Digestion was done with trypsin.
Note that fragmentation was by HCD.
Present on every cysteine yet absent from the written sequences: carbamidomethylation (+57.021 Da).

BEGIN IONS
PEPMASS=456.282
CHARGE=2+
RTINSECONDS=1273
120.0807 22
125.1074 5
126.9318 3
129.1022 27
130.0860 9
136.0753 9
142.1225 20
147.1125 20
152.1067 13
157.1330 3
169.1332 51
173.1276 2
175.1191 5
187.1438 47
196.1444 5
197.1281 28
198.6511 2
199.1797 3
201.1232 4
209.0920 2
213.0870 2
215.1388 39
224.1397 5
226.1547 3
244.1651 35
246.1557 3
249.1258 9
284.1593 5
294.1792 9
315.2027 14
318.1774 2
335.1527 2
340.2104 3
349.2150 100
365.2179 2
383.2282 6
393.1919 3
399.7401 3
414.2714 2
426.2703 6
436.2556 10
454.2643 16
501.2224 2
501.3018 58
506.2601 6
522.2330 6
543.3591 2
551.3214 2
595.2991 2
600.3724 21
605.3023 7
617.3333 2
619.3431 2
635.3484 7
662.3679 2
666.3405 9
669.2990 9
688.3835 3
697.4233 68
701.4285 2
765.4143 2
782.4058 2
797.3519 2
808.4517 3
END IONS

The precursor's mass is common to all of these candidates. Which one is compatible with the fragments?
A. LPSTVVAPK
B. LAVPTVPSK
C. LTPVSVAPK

C fits best.

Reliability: high, 99%
Fragment assignments: y1-H2O (129.1022); y1-NH3 (130.0860); y1 (147.1125); a2 (187.1438); b2-H2O (197.1281); b2 (215.1388); y2-H2O (226.1547); y2 (244.1651); internal PVS (284.1593); b3-H2O (294.1792); y3 (315.2027); y7-H2O(2+) (340.2104); y7(2+) (349.2150); internal PVSV (383.2282); y8(2+) (399.7401); y4 (414.2714); internal PVSVA (454.2643); y5 (501.3018); internal PVSVAP (551.3214); y6 (600.3724); y7 (697.4233)